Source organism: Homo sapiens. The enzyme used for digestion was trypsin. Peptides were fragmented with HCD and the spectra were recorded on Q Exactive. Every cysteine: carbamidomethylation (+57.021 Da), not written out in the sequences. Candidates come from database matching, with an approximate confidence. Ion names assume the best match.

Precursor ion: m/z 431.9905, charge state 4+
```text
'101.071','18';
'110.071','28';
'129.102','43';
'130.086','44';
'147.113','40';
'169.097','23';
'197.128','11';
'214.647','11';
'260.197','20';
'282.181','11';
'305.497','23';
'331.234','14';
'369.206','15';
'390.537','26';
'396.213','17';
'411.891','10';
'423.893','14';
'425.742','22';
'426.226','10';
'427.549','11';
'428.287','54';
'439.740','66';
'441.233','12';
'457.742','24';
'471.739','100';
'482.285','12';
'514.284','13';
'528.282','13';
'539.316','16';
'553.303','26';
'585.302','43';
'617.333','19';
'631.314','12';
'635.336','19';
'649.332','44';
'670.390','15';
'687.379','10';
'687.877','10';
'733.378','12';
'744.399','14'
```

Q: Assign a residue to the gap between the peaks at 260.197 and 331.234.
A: gap=71.037; residue=alanine (A); residue mass=71.037

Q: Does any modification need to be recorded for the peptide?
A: Yes, list oxidation on M2.

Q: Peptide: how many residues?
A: Peptide length = 14 residues.

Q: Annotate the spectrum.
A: 101.071: immonium Q; 110.071: immonium H; 129.102: y1-18; 130.086: y1-17; 147.113: y1; 169.097: internal-PA; 214.647: y4^2; 260.197: y2; 282.181: internal-PAL; 331.234: y3; 390.537: b9^3; 428.287: y4; 441.233: internal-RFH; 471.739: b7^2; 528.282: b8^2; 539.316: y5-17; 585.302: b9^2; 649.332: b10^2; 670.390: y6; 733.378: b12^2

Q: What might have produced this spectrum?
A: {"RM(ox)PTRFHINQPALK": "99%"}

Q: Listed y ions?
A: y1, y2, y3, y4 and y6.

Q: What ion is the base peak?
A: The m/z 471.739 peak is b7^2, meaning the first 7 residues (RMPTRFH), charge 2+.

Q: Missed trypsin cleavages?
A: Yes, 2: after R1 and R5.